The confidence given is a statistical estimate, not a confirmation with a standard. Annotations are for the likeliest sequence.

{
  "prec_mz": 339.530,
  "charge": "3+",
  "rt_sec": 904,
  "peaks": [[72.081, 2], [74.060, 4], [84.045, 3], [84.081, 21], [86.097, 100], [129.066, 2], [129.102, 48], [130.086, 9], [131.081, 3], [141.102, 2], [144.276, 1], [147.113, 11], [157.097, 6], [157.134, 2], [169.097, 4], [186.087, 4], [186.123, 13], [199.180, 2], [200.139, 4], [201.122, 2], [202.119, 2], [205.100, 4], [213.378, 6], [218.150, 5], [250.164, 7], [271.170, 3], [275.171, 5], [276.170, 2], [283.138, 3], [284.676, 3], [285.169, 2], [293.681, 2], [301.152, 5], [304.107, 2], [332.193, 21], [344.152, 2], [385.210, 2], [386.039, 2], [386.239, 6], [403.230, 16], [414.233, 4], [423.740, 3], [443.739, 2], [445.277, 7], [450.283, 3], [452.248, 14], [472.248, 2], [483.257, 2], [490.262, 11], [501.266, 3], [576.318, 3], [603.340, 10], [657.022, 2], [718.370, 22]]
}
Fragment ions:
ion	m/z
y1	147.113
y1++	74.060
y2	218.150
y3	275.171
y4	332.193
y5	403.230
y5++	202.119
y6	490.262
y7	603.340
y8	718.370
y9++	423.740
y10++	452.248
b4	414.233
y1-H2O	129.102
y1-NH3	130.086
y2-H2O	200.139
y2-NH3	201.122
y6-H2O	472.248
y10-NH3++	443.739
b3-H2O++	141.102
a4	386.239
AG internal	129.066
AGG internal	186.087
GK internal	186.123
GKD internal	301.152
immonium K-NH3	84.081
immonium L/I	86.097
Leading candidate: IGKDLSAGGAK (confident, 99%)
Modifications: none; Chemical formula: C43H77N13O15; Monoisotopic mass: 1015.5662 Da; Explained intensity: 81%; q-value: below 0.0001; Precursor neutral mass: 1015.568 Da; Residues the ladder does not order: none

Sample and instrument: The sample analysed here came from Maribacter sp. MAR_2009_72. Conditions of this sample: strain: MAR_2009_72 (DSM 29384); material: cells; medium: HaHa_100V with 0.3 g/L casamino acids; treatment: galactose; dose: 2 g/L; time: harvest at OD600 0.25. The protease used was trypsin. The spectra come from Q Exactive HF, and fragmentation was by HCD.